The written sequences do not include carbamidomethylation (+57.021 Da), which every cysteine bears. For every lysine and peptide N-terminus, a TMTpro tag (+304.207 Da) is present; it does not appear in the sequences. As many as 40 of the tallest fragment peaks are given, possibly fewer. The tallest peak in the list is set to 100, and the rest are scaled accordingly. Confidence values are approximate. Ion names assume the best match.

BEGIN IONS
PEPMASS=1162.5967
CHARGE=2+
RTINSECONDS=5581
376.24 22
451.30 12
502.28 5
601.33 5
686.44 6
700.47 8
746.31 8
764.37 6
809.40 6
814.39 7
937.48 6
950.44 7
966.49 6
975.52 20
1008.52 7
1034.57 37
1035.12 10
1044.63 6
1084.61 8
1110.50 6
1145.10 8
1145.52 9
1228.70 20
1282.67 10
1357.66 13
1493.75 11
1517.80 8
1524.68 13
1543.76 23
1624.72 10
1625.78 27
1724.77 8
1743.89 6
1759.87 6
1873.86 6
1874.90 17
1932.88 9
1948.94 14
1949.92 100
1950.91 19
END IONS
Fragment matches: 451.30 -> y3, 937.48 -> y7, 1008.52 -> y8, 1624.72 -> y13, 1948.94 -> y16, 376.24 -> b1, 601.33 -> b3, 700.47 -> b4, 1873.86 -> b14
Suggested sequence: APQVTNQLCAEIEDLYR [good]
Mods: only the fixed ones | Elemental formula: C94[13C]7H163N25[15N]2O33S | Intensity explained: 17% | From protein: Uncharacterized protein (KY5_0905c, A0A291Q325) | Protein's organism: Streptomyces formicae | Order not fixed by the main ion series: P2-Q3, T5-C9, E11-D14, L15-R17

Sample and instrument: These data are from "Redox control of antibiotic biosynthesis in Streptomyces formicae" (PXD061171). Sample origin: Streptomyces formicae. Conditions of this sample: material: whole-cell biomass; medium: SFM agar; time: 5 days growth. Digestion: trypsin. Mass spectrometer: Orbitrap Eclipse. Fragmentation method: CID. MS2 resolution: low (0.5 m/z tolerance).